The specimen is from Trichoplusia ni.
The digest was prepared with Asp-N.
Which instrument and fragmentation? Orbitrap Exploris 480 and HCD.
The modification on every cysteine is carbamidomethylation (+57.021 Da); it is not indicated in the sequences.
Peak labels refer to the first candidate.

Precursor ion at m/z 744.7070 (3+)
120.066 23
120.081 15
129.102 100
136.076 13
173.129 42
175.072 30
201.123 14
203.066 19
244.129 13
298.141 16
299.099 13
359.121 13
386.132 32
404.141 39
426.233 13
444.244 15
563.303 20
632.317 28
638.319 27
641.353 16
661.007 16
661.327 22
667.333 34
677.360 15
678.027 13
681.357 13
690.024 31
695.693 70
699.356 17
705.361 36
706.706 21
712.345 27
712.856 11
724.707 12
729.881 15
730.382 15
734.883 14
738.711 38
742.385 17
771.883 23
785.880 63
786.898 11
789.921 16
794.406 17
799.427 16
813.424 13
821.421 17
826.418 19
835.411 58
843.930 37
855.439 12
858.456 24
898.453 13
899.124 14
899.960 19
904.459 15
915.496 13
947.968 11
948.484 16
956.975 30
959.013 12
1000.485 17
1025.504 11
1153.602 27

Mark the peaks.
120.066 y1 +T, 563.303 y5, 729.881 y13 2+, 794.406 y14 2+ +E, 858.456 y15 2+ +K, 677.360 y18 3+ +NSL, 203.066 b2 +DS, 404.141 b4 +NS, 712.345 b13 2+, 785.880 b14 2+ +F, 835.411 b15 2+ +V, 956.975 b17 2+ +KD, 1000.485 b18 2+ +S, 299.099 b3-H2O, 386.132 b4-H2O, 826.418 b15-H2O 2+, 947.968 b17-H2O 2+, 175.072 a2, 738.711 prec-H2O 3+, 444.244 internal KDSL, 120.081 imm F, 136.076 imm Y, 730.382 y13 2+ M+1

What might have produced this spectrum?
DSNSLKETARGTYFVKDSLT - 0.99